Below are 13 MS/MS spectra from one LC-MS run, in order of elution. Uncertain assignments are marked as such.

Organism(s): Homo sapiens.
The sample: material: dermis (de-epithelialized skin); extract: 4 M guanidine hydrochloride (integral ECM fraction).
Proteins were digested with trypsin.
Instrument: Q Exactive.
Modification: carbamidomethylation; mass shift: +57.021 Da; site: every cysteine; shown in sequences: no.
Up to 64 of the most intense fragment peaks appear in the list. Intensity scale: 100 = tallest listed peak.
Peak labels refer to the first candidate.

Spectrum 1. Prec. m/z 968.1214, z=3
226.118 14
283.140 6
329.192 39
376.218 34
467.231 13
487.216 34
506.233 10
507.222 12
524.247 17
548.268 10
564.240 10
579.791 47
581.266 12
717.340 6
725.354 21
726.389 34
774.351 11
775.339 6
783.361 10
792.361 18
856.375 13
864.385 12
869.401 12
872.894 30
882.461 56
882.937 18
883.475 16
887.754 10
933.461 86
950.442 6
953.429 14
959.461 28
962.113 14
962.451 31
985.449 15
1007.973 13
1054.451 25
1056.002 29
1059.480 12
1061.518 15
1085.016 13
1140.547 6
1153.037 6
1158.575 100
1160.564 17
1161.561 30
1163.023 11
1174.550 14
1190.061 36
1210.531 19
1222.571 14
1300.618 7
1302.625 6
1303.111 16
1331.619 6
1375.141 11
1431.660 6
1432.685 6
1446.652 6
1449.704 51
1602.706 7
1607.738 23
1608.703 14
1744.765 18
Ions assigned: 376.218 (y_4) | 548.268 (y_6) | 933.461 (y_10) | 467.231 (y_10^2+) | 1061.518 (y_12) | 1158.575 (y_13) | 579.791 (y_13^2+) | 1431.660 (y_16) | 1602.706 (y_18) | 1056.002 (y_23^2+) | 1161.561 (y_26^2+) | 1190.061 (y_27^2+) | 1302.625 (y_29^2+) | 887.754 (y_30^3+) | 524.247 (b_6) | 581.266 (b_7) | 792.361 (b_10) | 1059.480 (b_13) | 1300.618 (b_15) | 1744.765 (b_20) | 872.894 (b_20^2+) | 985.449 (b_23^2+) | 1140.547 (y_13-H2O) | 1153.037 (y_26-NH3^2+) | 506.233 (b_6-H2O) | 507.222 (b_6-NH3) | 564.240 (b_7-NH3) | 717.340 (b_9-H2O) | 774.351 (b_10-H2O) | 775.339 (b_10-NH3) | 864.385 (b_20-NH3^2+) | 962.113 (precursor-H2O^3+) | 962.451 (precursor-NH3^3+) | 226.118 (internal PQ) | 283.140 (internal GPQ)
Match: GPSGPQGPGGPP(+15.99)GP(+15.99)KGNSGEPGAP(+15.99)GSKGDTGAK (confidence 30%); alternatively GPSGPQGPGGP(+15.99)P(+15.99)GPKGNSGEPGAP(+15.99)GSKGDTGAK (confidence 5%)
Observed mass: 2901.342 Da

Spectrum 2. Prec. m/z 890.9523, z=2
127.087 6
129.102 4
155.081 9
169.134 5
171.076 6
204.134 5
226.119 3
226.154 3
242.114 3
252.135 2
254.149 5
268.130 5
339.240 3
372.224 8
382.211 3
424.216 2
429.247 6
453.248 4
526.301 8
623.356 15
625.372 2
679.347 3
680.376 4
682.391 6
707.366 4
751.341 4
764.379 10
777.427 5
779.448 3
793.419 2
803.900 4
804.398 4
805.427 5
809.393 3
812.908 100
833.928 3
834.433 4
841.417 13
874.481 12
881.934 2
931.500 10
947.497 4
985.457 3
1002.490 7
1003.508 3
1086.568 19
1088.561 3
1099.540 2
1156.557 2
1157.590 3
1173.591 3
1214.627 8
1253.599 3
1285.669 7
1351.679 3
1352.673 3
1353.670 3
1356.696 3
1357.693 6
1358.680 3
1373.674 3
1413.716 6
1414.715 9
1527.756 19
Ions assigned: 204.134 (y_2) | 372.224 (y_4) | 429.247 (y_5) | 526.301 (y_6) | 623.356 (y_7) | 680.376 (y_8) | 777.427 (y_9) | 874.481 (y_10) | 931.500 (y_11) | 1173.591 (y_14) | 1357.693 (y_16) | 679.347 (y_16^2+) | 1414.715 (y_17) | 1527.756 (y_18) | 764.379 (y_18^2+) | 812.908 (y_19^2+) | 841.417 (y_20^2+) | 254.149 (b_3) | 424.216 (b_5) | 1352.673 (b_16) | 1099.540 (y_13-NH3) | 1156.557 (y_14-NH3) | 803.900 (y_19-H2O^2+) | 804.398 (y_19-NH3^2+) | 129.102 (a_2) | 226.154 (a_3) | 881.934 (precursor-H2O^2+) | 127.087 (internal GP-CO) | 155.081 (internal GP) | 171.076 (internal P(+15.99)G) | 226.119 (internal AGP) | 242.114 (internal GPS) | 252.135 (internal GPP) | 268.130 (internal GPP(+15.99)) | 1353.670 (b_16 iso1)
Match: VGPP(+15.99)GPSGNAGPPGPPGPAGK (confidence 75%)
Observed mass: 1779.890 Da

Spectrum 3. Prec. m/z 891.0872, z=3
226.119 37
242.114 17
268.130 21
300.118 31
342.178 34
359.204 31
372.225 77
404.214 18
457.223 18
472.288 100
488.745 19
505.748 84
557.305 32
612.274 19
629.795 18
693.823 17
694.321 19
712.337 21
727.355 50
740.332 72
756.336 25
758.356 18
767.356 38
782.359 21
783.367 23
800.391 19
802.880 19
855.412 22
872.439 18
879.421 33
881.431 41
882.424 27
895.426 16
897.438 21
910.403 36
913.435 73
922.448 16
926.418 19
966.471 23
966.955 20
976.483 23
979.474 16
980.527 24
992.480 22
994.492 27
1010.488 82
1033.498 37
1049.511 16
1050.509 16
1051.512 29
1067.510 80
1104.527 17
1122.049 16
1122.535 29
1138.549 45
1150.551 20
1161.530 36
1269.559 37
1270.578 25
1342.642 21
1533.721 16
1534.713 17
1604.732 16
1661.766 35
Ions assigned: 372.225 (y_4) | 557.305 (y_6) | 800.391 (y_9) | 913.435 (y_10) | 457.223 (y_10^2+) | 1010.488 (y_11) | 505.748 (y_11^2+) | 1067.510 (y_12) | 1138.549 (y_13) | 1342.642 (y_15) | 881.431 (y_20^2+) | 966.471 (y_22^2+) | 226.119 (b_3) | 740.332 (b_8) | 910.403 (b_10) | 1161.530 (b_13) | 629.795 (b_14^2+) | 693.823 (b_16^2+) | 1533.721 (b_17) | 767.356 (b_17^2+) | 1604.732 (b_18) | 802.880 (b_18^2+) | 1661.766 (b_19) | 783.367 (y_9-NH3) | 895.426 (y_10-H2O) | 992.480 (y_11-H2O) | 1049.511 (y_12-H2O) | 758.356 (b_17-H2O^2+) | 712.337 (a_8) | 242.114 (internal P(+15.99)GA) | 268.130 (internal P(+15.99)GP) | 300.118 (internal GEP(+15.99)) | 612.274 (internal PGDRGE) | 694.321 (b_16^2+ iso1) | 1050.509 (y_12-H2O iso1) | 1534.713 (b_17 iso1)
Match: GAPGDRGEP(+15.99)GPPGPAGFAGPP(+15.99)GADGQPGAK (confidence 40%)
Observed mass: 2670.240 Da

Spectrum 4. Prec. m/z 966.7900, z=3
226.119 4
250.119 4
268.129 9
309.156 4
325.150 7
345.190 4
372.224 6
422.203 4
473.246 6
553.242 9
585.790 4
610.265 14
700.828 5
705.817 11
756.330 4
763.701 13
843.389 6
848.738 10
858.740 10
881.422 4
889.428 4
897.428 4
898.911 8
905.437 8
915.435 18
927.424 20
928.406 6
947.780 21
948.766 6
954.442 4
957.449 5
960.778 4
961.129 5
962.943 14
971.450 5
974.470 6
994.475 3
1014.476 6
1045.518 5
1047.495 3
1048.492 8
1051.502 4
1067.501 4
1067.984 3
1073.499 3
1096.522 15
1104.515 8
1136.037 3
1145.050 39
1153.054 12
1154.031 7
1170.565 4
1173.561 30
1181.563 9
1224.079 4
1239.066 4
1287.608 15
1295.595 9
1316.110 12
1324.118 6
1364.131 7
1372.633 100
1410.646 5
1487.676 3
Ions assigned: 473.246 (y_5) | 843.389 (y_9) | 971.450 (y_11) | 700.828 (y_15^2+) | 898.911 (y_19^2+) | 927.424 (y_20^2+) | 962.943 (y_21^2+) | 1096.522 (y_24^2+) | 1145.050 (y_25^2+) | 1173.561 (y_26^2+) | 1239.066 (y_27^2+) | 1287.608 (y_28^2+) | 1316.110 (y_29^2+) | 1372.633 (y_30^2+) | 947.780 (y_31^3+) | 268.129 (b_3) | 325.150 (b_4) | 422.203 (b_5) | 553.242 (b_6) | 610.265 (b_7) | 974.470 (b_11) | 1045.518 (b_12) | 954.442 (y_11-NH3) | 1295.595 (y_14-H2O) | 1136.037 (y_25-H2O^2+) | 1364.131 (y_30-NH3^2+) | 250.119 (b_3-H2O) | 1181.563 (b_14-H2O) | 1104.515 (b_25-H2O^2+) | 960.778 (precursor-H2O^3+) | 226.119 (internal AGP) | 309.156 (internal GPPG)
Match: GPP(+15.99)GPMGPPGLAGPP(+15.99)GESGREGAP(+15.99)GAEGSPGR (confidence 30%); alternatively GPP(+15.99)GPMGPPGLAGPP(+15.99)GESGREGAPGAEGSP(+15.99)GR (confidence 5%)
Observed mass: 2897.348 Da

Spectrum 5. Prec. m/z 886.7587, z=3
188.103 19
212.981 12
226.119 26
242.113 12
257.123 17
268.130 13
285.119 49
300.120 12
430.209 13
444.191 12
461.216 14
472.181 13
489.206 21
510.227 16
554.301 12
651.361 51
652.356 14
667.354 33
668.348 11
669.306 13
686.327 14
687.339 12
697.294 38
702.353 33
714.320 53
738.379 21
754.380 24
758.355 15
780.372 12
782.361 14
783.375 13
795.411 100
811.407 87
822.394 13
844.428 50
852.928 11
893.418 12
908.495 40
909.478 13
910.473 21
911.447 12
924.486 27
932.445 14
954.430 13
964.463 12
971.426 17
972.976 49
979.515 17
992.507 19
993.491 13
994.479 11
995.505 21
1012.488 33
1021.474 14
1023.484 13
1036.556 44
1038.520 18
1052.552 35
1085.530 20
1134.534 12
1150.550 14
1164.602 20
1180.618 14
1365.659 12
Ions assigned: 554.301 (y_6) | 651.361 (y_7) | 738.379 (y_8) | 795.411 (y_9) | 908.495 (y_10) | 979.515 (y_11) | 1036.556 (y_12) | 1164.602 (y_13) | 844.428 (y_19^2+) | 972.976 (y_22^2+) | 1085.530 (y_25^2+) | 489.206 (b_5) | 714.320 (b_8) | 971.426 (b_11) | 702.353 (y_16-NH3^2+) | 964.463 (y_22-NH3^2+) | 472.181 (b_5-NH3) | 697.294 (b_8-NH3) | 461.216 (a_5) | 686.327 (a_8) | 226.119 (internal PGA) | 242.113 (internal GAP(+15.99)) | 257.123 (internal QQ) | 268.130 (internal P(+15.99)GP) | 285.119 (internal P(+15.99)GN) | 510.227 (internal P(+15.99)GNPGA)
Match: GFP(+15.99)GNPGAP(+15.99)GSP(+15.99)GPAGQQGAIGSPGPAGPR (confidence 35%)
Observed mass: 2657.254 Da

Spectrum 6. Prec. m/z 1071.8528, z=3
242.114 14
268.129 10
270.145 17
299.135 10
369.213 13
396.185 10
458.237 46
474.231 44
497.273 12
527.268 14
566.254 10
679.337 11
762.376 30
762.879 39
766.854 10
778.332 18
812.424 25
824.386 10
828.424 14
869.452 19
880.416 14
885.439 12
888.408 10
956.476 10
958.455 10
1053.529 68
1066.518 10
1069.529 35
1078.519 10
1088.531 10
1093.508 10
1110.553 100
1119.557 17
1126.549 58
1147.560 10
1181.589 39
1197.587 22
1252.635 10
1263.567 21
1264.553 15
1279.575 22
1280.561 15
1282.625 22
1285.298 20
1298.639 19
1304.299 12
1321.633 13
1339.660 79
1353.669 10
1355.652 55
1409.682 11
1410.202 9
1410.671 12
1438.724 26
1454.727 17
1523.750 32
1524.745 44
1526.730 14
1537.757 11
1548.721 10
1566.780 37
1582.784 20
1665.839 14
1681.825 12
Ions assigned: no ion series assigned
Match: unidentified
Observed mass: 3212.537 Da

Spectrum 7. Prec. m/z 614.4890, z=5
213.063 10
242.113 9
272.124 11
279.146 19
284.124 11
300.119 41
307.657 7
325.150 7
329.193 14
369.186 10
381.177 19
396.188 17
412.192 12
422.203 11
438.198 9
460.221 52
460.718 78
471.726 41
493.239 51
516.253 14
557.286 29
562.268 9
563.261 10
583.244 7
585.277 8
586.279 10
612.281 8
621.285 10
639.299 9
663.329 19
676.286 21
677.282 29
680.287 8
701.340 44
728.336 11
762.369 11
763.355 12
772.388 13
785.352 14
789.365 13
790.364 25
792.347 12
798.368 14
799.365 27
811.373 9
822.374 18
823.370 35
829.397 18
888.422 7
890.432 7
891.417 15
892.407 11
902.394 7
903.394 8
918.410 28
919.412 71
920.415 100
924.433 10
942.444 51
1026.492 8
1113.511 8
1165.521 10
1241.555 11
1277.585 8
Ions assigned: 329.193 (y_3) | 557.286 (y_5) | 279.146 (y_5^2+) | 307.657 (y_6^2+) | 701.340 (y_7) | 829.397 (y_9) | 942.444 (y_10) | 471.726 (y_10^2+) | 1241.555 (y_13) | 621.285 (y_13^2+) | 811.373 (y_17^2+) | 924.433 (y_10-H2O) | 612.281 (y_13-H2O^2+) | 242.113 (internal P(+15.99)GA) | 284.124 (internal PGE) | 300.119 (internal GEP(+15.99)) | 325.150 (internal GPP(+15.99)G) | 381.177 (internal P(+15.99)GPP(+15.99)) | 396.188 (internal P(+15.99)GAPG) | 438.198 (internal P(+15.99)GPP(+15.99)G) | 493.239 (internal PP(+15.99)GAPG)
Match: GLP(+15.99)GPP(+15.99)GAPGPQGFQGPPGEP(+15.99)GEP(+15.99)GASGPMGPR (confidence 15%); alternatively GLP(+15.99)GPPGAP(+15.99)GPQGFQGPPGEP(+15.99)GEP(+15.99)GASGPMGPR (confidence 15%); alternatively GLP(+15.99)GPPGAPGPQGFQGPP(+15.99)GEP(+15.99)GEP(+15.99)GASGPMGPR (confidence 5%)
Observed mass: 3067.409 Da

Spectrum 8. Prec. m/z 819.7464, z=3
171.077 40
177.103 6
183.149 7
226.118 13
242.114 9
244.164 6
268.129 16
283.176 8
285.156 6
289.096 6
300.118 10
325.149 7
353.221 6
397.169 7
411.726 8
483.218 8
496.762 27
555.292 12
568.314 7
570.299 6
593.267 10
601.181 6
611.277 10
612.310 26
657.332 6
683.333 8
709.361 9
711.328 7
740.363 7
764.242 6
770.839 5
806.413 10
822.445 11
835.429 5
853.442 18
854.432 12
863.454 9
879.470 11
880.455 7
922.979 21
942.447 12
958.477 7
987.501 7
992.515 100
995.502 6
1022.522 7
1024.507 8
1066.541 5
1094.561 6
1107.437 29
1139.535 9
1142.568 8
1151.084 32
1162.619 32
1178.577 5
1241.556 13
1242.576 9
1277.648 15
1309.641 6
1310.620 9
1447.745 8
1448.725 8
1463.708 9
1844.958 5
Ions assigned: 555.292 (y_5) | 612.310 (y_6) | 709.361 (y_7) | 806.413 (y_8) | 863.454 (y_9) | 992.515 (b_11) | 496.762 (b_11^2+) | 268.129 (internal P(+15.99)GP) | 283.176 (internal GPK)
Match: GARGPTGKP(+15.99)GPKGTSGGDGPPGPPGER (confidence 20%); alternatively GARGPTGKPGP(+15.99)KGTSGGDGPPGPPGER (confidence 10%)
Observed mass: 2456.217 Da

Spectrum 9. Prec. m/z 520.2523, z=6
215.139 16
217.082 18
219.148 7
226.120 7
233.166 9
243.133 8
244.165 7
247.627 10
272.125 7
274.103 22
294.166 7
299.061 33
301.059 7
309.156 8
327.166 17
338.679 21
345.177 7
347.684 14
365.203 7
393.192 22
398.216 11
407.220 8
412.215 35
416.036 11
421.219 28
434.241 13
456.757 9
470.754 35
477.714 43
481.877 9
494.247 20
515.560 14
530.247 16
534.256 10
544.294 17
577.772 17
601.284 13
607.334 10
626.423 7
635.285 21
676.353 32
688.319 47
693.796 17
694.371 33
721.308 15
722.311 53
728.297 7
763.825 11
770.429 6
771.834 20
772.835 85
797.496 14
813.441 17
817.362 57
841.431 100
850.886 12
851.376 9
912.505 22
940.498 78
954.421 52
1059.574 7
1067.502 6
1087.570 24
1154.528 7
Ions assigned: 393.192 (y_3) | 530.247 (y_4) | 601.284 (y_5) | 688.319 (y_6) | 817.362 (y_7) | 954.421 (y_8) | 477.714 (y_8^2+) | 1067.502 (y_9) | 534.256 (y_9^2+) | 1154.528 (y_10) | 577.772 (y_10^2+) | 635.285 (y_11^2+) | 721.308 (y_13^2+) | 771.834 (y_14^2+) | 294.166 (b_2) | 365.203 (b_3) | 494.247 (b_4) | 247.627 (b_4^2+) | 607.334 (b_5) | 347.684 (b_6^2+) | 841.431 (b_7) | 421.219 (b_7^2+) | 940.498 (b_8) | 470.754 (b_8^2+) | 1087.570 (b_9) | 676.353 (b_6-H2O) | 338.679 (b_6-H2O^2+) | 412.215 (b_7-H2O^2+) | 813.441 (a_7) | 912.505 (a_8) | 1059.574 (a_9) | 215.139 (internal LT) | 217.082 (internal TD) | 243.133 (internal EL) | 272.125 (internal DGV) | 274.103 (internal TDG)
Match: RHAELSFVFLTDGVTGN(+0.98)DSLHESAHSMR via the M+2 peak (confidence 90%)
Theoretical neutral mass: 3113.4625 Da
Protein: Collagen alpha-2(VI) chain (COL6A2, P12110)
Location: 938-965
Observed mass: 3115.470 Da (M+2 peak)

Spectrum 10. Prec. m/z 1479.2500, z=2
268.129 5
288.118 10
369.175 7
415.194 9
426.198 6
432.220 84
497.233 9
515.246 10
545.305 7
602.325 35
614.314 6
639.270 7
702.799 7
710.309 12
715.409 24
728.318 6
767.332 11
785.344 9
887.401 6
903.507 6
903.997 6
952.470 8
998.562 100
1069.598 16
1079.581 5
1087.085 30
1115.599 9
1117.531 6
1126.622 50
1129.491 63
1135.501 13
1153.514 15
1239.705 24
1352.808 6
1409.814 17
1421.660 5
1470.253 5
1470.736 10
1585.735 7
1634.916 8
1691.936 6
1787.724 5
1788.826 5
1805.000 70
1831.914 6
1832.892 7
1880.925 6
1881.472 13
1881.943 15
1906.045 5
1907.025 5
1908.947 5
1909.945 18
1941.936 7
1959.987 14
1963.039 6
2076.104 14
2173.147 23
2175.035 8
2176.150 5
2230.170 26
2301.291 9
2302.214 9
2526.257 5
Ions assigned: 432.220 (y_4) | 545.305 (y_5) | 602.325 (y_6) | 715.409 (y_7) | 998.562 (y_10) | 1069.598 (y_11) | 1126.622 (y_12) | 1239.705 (y_13) | 1352.808 (y_14) | 1409.814 (y_15) | 1634.916 (y_17) | 1691.936 (y_18) | 1805.000 (y_19) | 1906.045 (y_20) | 1963.039 (y_21) | 2076.104 (y_22) | 2173.147 (y_23) | 1087.085 (y_23^2+) | 2230.170 (y_24) | 1115.599 (y_24^2+) | 728.318 (b_9) | 785.344 (b_10) | 1153.514 (b_14) | 2526.257 (b_29) | 415.194 (y_4-NH3) | 639.270 (b_8-H2O) | 710.309 (b_9-H2O) | 767.332 (b_10-H2O) | 1135.501 (b_14-H2O) | 1941.936 (b_23-H2O) | 1470.253 (precursor-H2O^2+) | 1470.736 (precursor-NH3^2+) | 268.129 (internal GPP(+15.99)) | 369.175 (internal PP(+15.99)GT)
Match: GPSGEAGTAGPP(+15.99)GTP(+15.99)GPQGLLGAP(+15.99)GILGLP(+15.99)GSR (confidence 70%)
Observed mass: 2956.485 Da

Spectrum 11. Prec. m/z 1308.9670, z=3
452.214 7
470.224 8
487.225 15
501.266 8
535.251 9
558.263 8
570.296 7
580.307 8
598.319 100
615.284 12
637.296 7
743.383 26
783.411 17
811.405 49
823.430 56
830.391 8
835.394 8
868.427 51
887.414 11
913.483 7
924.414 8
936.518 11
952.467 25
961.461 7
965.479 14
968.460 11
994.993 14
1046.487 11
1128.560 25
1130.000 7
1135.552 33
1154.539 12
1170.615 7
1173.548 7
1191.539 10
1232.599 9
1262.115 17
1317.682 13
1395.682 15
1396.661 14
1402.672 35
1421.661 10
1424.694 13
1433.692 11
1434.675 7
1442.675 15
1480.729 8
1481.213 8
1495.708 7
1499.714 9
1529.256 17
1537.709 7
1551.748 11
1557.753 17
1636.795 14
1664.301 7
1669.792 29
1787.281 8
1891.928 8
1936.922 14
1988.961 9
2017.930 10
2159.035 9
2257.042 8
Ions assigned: 501.266 (y_4) | 598.319 (y_5) | 823.430 (y_7) | 936.518 (y_8) | 1170.615 (y_10) | 1317.682 (y_11) | 1636.795 (y_14) | 1891.928 (y_17) | 1988.961 (y_18) | 994.993 (y_18^2+) | 2159.035 (y_20) | 1128.560 (y_21^2+) | 1262.115 (y_24^2+) | 1395.682 (y_27^2+) | 1480.729 (y_29^2+) | 1529.256 (y_30^2+) | 1557.753 (y_31^2+) | 487.225 (b_5) | 558.263 (b_6) | 615.284 (b_7) | 811.405 (b_9) | 868.427 (b_10) | 965.479 (b_11) | 1135.552 (b_13) | 1232.599 (b_14) | 1402.672 (b_16) | 1499.714 (b_17) | 1669.792 (b_19) | 835.394 (b_19^2+) | 1936.922 (b_22) | 1173.548 (b_27^2+) | 1421.661 (b_31^2+) | 1551.748 (b_33^2+) | 1664.301 (b_35^2+) | 580.307 (y_5-H2O) | 783.411 (a_9) | 452.214 (internal PPQE) | 535.251 (internal PP(+15.99)GPP(+15.99)G)
Match: GRTGDAGPVGPP(+15.99)GPP(+15.99)GPP(+15.99)GPP(+15.99)GPPSAGFDFSFLPQPPQEK (confidence 70%)
Observed mass: 3923.879 Da

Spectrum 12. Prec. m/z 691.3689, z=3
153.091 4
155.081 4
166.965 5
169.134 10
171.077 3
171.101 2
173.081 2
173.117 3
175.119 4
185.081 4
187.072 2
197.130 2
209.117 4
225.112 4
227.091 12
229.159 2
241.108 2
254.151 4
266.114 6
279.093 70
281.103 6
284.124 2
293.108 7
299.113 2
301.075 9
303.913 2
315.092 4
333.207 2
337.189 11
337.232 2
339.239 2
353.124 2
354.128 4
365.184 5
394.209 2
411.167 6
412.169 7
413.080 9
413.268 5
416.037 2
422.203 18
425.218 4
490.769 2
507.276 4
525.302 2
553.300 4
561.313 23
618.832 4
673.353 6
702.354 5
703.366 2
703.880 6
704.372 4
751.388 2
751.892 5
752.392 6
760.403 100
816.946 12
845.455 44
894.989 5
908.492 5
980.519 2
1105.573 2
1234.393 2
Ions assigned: 175.119 (y_1) | 908.492 (y_10) | 561.313 (y_12^2+) | 618.832 (y_13^2+) | 703.880 (y_15^2+) | 760.403 (y_16^2+) | 816.946 (y_17^2+) | 845.455 (y_18^2+) | 894.989 (y_19^2+) | 187.072 (b_2) | 284.124 (b_3) | 553.300 (b_6) | 751.892 (y_16-NH3^2+) | 266.114 (b_3-H2O) | 365.184 (b_4-H2O) | 422.203 (b_5-H2O) | 525.302 (a_6) | 155.081 (internal GP) | 169.134 (internal PV-CO) | 171.077 (internal P(+15.99)G) | 197.130 (internal PV) | 254.151 (internal GPV) | 752.392 (y_16-NH3^2+ iso1)
Match: EGPVGLP(+15.99)GIDGRP(+15.99)GPIGPAGAR (confidence 35%)
Observed mass: 2071.085 Da

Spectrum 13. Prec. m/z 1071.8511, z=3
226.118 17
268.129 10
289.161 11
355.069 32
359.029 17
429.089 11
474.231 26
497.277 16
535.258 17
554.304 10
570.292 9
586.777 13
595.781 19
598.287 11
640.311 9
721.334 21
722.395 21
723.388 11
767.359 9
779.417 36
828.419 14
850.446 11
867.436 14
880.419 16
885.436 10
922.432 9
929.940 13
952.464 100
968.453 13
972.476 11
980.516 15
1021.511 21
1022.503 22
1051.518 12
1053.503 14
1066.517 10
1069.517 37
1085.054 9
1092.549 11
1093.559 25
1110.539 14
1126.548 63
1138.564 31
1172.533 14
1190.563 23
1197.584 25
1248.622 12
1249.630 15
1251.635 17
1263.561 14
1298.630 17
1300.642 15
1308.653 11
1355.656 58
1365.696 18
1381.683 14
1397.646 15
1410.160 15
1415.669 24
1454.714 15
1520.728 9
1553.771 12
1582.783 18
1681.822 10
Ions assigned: 474.231 (y_4) | 828.419 (y_8) | 885.436 (y_9) | 972.476 (y_10) | 1069.517 (y_11) | 535.258 (y_11^2+) | 1126.548 (y_12) | 1197.584 (y_13) | 1298.630 (y_14) | 1355.656 (y_15) | 1454.714 (y_16) | 1582.783 (y_18) | 1681.822 (y_19) | 1263.561 (b_14) | 880.419 (b_20^2+) | 929.940 (b_21^2+) | 570.292 (y_5-NH3) | 867.436 (y_9-H2O) | 1051.518 (y_11-H2O) | 226.118 (internal AGP) | 268.129 (internal GPP(+15.99))
Match: GPSGPP(+15.99)GPDGNKGEP(+15.99)GVVGAVGTAGPSGPSGLP(+15.99)GER (confidence 30%)
Observed mass: 3212.531 Da